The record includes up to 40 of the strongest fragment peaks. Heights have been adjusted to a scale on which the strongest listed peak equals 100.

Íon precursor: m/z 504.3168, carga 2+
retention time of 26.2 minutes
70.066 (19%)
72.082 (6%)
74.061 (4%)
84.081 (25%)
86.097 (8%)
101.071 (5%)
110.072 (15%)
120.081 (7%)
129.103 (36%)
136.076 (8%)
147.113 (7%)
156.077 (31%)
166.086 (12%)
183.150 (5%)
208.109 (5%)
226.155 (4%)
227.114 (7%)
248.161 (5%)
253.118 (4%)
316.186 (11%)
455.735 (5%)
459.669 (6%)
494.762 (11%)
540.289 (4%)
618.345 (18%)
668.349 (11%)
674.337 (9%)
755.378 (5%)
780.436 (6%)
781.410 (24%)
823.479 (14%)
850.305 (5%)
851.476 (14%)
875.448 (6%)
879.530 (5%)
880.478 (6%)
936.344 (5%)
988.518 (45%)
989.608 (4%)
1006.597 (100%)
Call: KPIQPKPTV
ID confidence: highly likely
Modified residues: none
Chemical formula: C47H82N12O12
Precursor error: +1.5 ppm
Explained intensity: 16%
Cleavages seen: 3 of 8
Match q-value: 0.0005
From protein: Zinc finger protein 609 (ZNF609, O15014)
Location: 702-710
Observed mass: 1006.619 Da
Labelled peaks:
mz,ion
316.186,y3
879.530,y8
226.155,b2
70.066,P immonium
72.082,V immonium
74.061,T immonium
84.081,K-17 immonium
86.097,L/I immonium
101.071,Q immonium

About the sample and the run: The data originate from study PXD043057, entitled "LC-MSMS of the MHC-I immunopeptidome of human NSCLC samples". The sample analysed here came from Homo sapiens. Sample details: material: lung tumor tissue; clinical group: non-small cell lung carcinoma; extract: MHC class I immunoprecipitation (W6/32), eluted peptides. The spectra come from peptides that were not subjected to protease digestion. The experiment used orbitrap as its mass spectrometer.